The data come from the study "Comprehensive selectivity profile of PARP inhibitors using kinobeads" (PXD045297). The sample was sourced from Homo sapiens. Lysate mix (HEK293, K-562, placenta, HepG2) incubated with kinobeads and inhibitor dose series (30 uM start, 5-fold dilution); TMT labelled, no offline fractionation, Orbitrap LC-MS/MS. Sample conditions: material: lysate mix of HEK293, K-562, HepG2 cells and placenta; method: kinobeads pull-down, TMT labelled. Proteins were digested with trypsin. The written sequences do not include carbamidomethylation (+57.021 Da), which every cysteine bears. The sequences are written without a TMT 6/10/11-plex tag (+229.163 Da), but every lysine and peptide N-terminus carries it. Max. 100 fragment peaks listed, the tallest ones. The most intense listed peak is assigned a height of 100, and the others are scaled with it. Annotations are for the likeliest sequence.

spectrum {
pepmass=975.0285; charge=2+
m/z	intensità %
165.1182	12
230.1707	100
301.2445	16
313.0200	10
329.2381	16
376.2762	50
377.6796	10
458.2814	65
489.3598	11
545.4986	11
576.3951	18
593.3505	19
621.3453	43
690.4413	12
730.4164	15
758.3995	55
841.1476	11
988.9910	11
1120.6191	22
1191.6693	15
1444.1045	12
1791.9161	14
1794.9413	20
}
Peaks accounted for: 376.2762 = y1 +K, 489.3598 = y2 +I, 576.3951 = y3 +S, 690.4413 = y4 +N, 1120.6191 = y9, 1191.6693 = y10 +A, 329.2381 = b1 +V, 458.2814 = b2 +E, 621.3453 = b3 +Y, 758.3995 = b4 +H, 301.2445 = a1, 593.3505 = a3, 230.1707 = cleaved tag
Candidate peptides:
1. VEYHAGGSTQNSIK - very strong, 99%
Chemical formula: C79[13C]8H139N21[15N]2O27
Calculated monoisotopic mass: 1948.0420 Da
Explained intensity: 78%
Backbone bonds with an ion: 9 of 13
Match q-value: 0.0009
Source protein: Adenosine kinase (ADK, P55263)
Protein positions: 75-88
Species: Homo sapiens
Residues the ladder does not order: G6-Q10